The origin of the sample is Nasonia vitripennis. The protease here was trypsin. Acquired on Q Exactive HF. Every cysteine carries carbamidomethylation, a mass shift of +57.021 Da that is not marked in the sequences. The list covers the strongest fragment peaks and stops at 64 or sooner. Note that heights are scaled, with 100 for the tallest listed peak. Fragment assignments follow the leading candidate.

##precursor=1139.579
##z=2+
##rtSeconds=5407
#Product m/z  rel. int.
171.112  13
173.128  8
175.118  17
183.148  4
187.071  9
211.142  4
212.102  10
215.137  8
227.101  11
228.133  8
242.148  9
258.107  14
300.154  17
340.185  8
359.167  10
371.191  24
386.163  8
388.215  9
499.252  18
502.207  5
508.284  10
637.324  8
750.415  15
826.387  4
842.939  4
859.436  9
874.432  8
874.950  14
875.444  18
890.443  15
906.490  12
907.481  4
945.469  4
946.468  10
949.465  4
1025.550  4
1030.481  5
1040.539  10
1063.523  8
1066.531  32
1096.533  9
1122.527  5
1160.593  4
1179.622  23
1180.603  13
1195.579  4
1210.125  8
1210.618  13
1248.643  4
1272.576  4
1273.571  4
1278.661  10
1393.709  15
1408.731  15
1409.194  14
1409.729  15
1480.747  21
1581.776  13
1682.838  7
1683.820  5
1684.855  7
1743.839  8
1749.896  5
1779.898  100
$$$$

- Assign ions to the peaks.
  - b2, 171.112
- y1, 175.118
- int GE, 187.071
- int GEA, 258.107
- b3, 300.154
- b4, 371.191
- int GEAQ, 386.163
- b5, 499.252
- y4, 508.284
- y5, 637.324
- y6, 750.415
- y16^2+, 890.443
- y8, 906.490
- y17-18^2+, 945.469
- y9, 1066.531
- y10, 1179.622
- b12-17, 1195.579
- y12, 1393.709
- y13, 1480.747
- y14, 1581.776
- y15, 1682.838
- y16, 1779.898

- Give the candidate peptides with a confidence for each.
  LGEAQPTTSDVICGVIESFVR
Confidence in the match: 90%
Close rivals: none close

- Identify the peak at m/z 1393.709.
  At m/z 1393.709 the ion is y12, which denotes the last 12 residues (DVICGVIESFVR), charge 1+.

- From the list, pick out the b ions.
  b2, b3, b4 and b5.

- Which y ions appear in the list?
  y1, y4, y5, y6, y8, y9, y10, y12, y13, y14, y15 and y16.

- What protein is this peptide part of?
  Cullin-2 (100114184, A0A7M7Q3V9), residues 175 to 195.